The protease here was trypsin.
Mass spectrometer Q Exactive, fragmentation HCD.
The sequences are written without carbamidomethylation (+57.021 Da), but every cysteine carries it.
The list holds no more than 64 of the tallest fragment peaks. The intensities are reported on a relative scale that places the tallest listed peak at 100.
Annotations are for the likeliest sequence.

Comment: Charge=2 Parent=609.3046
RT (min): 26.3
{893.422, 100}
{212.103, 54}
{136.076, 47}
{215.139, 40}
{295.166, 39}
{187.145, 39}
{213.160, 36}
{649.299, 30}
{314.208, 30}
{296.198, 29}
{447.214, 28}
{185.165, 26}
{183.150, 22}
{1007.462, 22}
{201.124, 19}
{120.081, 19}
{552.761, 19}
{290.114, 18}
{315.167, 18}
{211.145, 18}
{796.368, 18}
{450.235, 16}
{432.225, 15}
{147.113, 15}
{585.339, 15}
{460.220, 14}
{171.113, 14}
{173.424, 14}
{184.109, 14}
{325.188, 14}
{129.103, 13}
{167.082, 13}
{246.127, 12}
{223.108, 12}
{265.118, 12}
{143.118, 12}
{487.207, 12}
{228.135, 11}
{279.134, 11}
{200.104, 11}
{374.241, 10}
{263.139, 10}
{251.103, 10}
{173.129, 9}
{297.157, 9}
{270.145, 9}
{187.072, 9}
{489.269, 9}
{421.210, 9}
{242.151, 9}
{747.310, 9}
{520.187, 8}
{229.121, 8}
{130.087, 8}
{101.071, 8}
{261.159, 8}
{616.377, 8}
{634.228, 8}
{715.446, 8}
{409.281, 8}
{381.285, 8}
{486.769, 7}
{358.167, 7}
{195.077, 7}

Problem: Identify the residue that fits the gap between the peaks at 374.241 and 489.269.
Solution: Difference 115.028, in line with aspartate (D) (residue mass 115.027).

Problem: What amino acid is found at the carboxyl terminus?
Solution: Lysine (K).

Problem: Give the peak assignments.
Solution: y1 +K 147.113, y3 +NL 374.241, y4 +D 489.269, y5 +C 649.299, y6 +F 796.368, y7 +P 893.422, y7^2 447.214, y8 +N 1007.462, y9^2 +P 552.761, b2 +LP 211.145, b3 +N 325.188, y1-H2O 129.103, y1-NH3 130.087, a2 183.150, internal PFCD 520.187, internal PFCDN 634.228, internal PFCDNL 747.310, immonium F 120.081

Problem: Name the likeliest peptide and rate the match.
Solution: LPNPFCDNLK
Match probability: 99%
Other candidates: none close

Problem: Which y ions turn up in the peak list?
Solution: y1, y3, y4, y5, y6, y7, y8 and y9.

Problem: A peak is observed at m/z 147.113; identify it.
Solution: m/z 147.113 = y1; the last residue (K), charge 1+.

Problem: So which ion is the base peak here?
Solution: m/z: 893.422 | Ion: y7 | Description: the last 7 residues (PFCDNLK), charge 1+